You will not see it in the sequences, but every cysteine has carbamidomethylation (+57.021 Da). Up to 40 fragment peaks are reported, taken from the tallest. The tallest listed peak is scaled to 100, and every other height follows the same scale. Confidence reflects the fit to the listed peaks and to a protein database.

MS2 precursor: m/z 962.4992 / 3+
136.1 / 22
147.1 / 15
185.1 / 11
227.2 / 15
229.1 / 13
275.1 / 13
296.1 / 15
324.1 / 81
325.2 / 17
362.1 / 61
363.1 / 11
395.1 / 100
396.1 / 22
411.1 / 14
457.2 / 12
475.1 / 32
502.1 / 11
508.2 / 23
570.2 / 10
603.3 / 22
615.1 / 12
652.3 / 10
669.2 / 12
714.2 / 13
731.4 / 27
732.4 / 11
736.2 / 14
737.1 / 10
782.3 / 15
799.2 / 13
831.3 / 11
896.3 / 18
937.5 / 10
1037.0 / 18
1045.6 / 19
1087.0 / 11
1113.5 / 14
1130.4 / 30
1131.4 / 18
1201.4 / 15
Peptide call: (pyro)-QVIALNNCLLALYTNAGDQVQQLSQK, probability 99%
Mods: cyclisation to pyroglutamate on the N-terminus; Formula: C125H205N35O41S; Monoisotopic mass: 2884.4753 Da; Backbone bonds with an ion: 13 of 25; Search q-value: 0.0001; Source protein: Signal recognition particle subunit SRP72 (Srp72, Q5BHY9); Organism: Drosophila melanogaster
Assigned peaks: 136.1 -> Y immonium; 147.1 -> y1; 275.1 -> y2; 296.1 -> a3; 324.1 -> b3; 362.1 -> y3; 363.1 -> y3+i; 395.1 -> b4; 396.1 -> b4+i; 457.2 -> y4-18; 475.1 -> y4; 508.2 -> b5; 603.3 -> y5; 714.2 -> y6-17; 731.4 -> y6; 732.4 -> y6+i; 736.2 -> b7; 896.3 -> b8; 1113.5 -> y10-17; 1130.4 -> y10; 1131.4 -> y10+i; 1201.4 -> y11

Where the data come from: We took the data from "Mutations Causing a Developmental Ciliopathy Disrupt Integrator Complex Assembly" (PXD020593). The study covers Drosophila melanogaster and Homo sapiens. Conditions of this sample: strain: S2. The peptides come from proteins digested with trypsin. The instrument was Orbitrap Fusion. Low-resolution MS/MS; allow 0.5 m/z on fragment masses.